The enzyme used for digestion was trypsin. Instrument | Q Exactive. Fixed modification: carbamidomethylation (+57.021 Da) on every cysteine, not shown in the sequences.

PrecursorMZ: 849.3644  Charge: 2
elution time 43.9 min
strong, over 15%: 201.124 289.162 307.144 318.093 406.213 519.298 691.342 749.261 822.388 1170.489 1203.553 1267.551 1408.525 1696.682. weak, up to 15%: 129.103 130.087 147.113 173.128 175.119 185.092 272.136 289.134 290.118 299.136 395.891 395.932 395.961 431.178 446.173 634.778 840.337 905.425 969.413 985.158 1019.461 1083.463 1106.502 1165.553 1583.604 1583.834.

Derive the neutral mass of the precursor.
First m/z − 1.00728, then × 2: 1696.714 Da.

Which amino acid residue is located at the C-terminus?
The residue is lysine (K).

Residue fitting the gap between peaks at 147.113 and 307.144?
Between the peaks lies a gap of 160.031, matching cysteine (C) with carbamidomethylation, for which the residue mass is 160.031.

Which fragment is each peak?
y1 +K = 147.113; y2 +C = 307.144; y3 +V = 406.213; y4 +I = 519.298; y6 +GD = 691.342; y7 +M = 822.388; y8 +M[Oxidation] = 969.413; y9 +N = 1083.463; y10 +S = 1170.489; y11 +P = 1267.551; b2 +IS = 201.124; b4 +DD = 431.178; y1-H2O = 129.103; y1-NH3 = 130.087; y2-H2O = 289.134; y2-NH3 = 290.118; y8-CH4SO = 905.425; y9-CH4SO = 1019.461; y10-CH4SO = 1106.502; y11-CH4SO = 1203.553; a2 = 173.128; PS internal = 185.092; PSN internal = 299.136; SDD internal = 318.093; PSNM[Oxidation] internal = 446.173

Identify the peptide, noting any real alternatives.
ISDDPSNM[Oxidation]MGDIVCK, 0.95

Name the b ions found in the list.
b2 and b4.

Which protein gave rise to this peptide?
1-acyl-sn-glycerol-3-phosphate acyltransferase (FUT82_00990, A0A0B7GYV1, Treponema phagedenis), residues 225 to 239.